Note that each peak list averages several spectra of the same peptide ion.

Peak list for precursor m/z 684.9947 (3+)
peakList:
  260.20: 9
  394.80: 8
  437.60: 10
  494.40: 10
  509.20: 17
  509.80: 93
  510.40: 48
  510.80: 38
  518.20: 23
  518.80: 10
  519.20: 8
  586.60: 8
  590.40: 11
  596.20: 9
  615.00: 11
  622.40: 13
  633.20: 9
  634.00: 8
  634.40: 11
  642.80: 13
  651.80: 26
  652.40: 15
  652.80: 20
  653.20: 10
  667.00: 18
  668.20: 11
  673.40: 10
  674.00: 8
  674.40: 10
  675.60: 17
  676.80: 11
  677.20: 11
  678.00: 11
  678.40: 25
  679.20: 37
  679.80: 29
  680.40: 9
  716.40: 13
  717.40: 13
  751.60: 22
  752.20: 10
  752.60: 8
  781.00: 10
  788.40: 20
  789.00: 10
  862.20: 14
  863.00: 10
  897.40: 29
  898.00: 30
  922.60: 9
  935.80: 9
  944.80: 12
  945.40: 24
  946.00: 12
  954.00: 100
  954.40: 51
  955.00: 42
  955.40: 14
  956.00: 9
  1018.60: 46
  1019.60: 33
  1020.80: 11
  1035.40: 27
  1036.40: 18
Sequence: HITSYGESC[+57.0215]PGLEQYAIK - fairly high
Molecular formula: C90H137N23O30S
Calculated monoisotopic mass: 2051.9622 Da
Matched intensity: 43%
Ion assignments:
y2 260.20
b7^2 394.80
y4 494.40
y9^2 509.80
b9^2 518.20
y5 622.40
b12^2 651.80
p-18^3 679.20
b13^2 716.40
y6 751.60
b7 788.40
b15^2 862.20
b16^2 897.40
b17^2 954.00
y9 1018.60
y9 M+1 1019.60
b9 1035.40
b9 M+1 1036.40

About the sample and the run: The analysed material came from Danio rerio. For these spectra the fragmentation method was CID. Fragment m/z values are accurate only to about 0.5.